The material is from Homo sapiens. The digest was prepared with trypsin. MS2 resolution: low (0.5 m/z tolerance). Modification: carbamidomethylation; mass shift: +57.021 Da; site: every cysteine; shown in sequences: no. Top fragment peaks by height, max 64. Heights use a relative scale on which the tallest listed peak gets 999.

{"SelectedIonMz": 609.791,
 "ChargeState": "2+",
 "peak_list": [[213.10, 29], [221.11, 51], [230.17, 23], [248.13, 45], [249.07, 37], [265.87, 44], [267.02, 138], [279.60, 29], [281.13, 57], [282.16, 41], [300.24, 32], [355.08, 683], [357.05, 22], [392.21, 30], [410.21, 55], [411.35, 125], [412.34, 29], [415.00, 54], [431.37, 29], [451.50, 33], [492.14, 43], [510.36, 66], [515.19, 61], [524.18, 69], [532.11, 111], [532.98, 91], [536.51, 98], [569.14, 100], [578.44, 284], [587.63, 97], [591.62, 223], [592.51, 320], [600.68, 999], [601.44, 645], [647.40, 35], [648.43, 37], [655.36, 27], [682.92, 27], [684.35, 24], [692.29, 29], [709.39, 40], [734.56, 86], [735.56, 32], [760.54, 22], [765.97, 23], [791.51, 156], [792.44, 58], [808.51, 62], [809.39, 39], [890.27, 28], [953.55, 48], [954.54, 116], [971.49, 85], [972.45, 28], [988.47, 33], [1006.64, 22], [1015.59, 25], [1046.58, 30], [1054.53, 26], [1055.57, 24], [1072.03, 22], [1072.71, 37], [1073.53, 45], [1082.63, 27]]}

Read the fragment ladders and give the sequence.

With m/z 609.791 and charge 2+, the precursor has a neutral mass of 1217.567 Da.

The y ions, taken from the C-terminus, build up from water plus a proton (19.018):
y2 248.13: +229.11 = a gap (could be D + N, or K/Q + T, in either order)
y3 411.35: +163.22 = Y
y4 510.36: +99.01 = V
y5 647.40: +137.04 = H
y6 734.56: +87.16 = S
y7 791.51: +56.95 = G
y9 1006.64: +215.13 = a gap (could be K/Q + S, or N + T, in either order)
Intact peptide (MH+) less the final y ion: 211.93 = a gap (could be D + P, or L/I + V, in either order)

b series from the N-terminal end, starting value H+ (1.007):
b2 213.10: +212.09 = a gap (could be D + P, or L/I + V, in either order)
b3 300.24: +87.14 = S
b 709.39: +409.15 = an unassigned stretch
b 808.51: +99.12 = V
b 971.49: +162.98 = Y
b 1072.71: +101.22 = T
MH+ - H2O - last b ion: 127.85 = K/Q

From b 300.24, y 791.51 and the neutral mass: 127.83 = K/Q

Combined: {212.09}S(K/Q)GSHVYT(K/Q). These steps give only the mass of each gap.

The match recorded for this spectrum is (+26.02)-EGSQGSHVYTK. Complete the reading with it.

(+26.02)-EG accounts for the 212.09 gap (calc. 212.080).
The peptide's calculated mass is 1217.568 Da.

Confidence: fairly high, 85%
Annotation: y2 +TK (248.13), y3 +Y (411.35), y4 +V (510.36), y5 +H (647.40), y6 +S (734.56), y7 +G (791.51), y9 +SQ (1006.64), b2 +(+26.02)-EG (213.10), b3 +S (300.24), b7 (709.39), b7^2+ (355.08), b8 +V (808.51), b9 +Y (971.49), b10 +T (1072.71), y2-H2O (230.17), y10-NH3 (1046.58), b4-H2O (410.21), b7-NH3 (692.29), b9-H2O (953.55), b9-NH3 (954.54), b10-H2O (1054.53), p-H2O^2+ (600.68), y3 13C (412.34), y6 13C (735.56), y7 13C (792.44), b8 13C (809.39), b9 13C (972.45)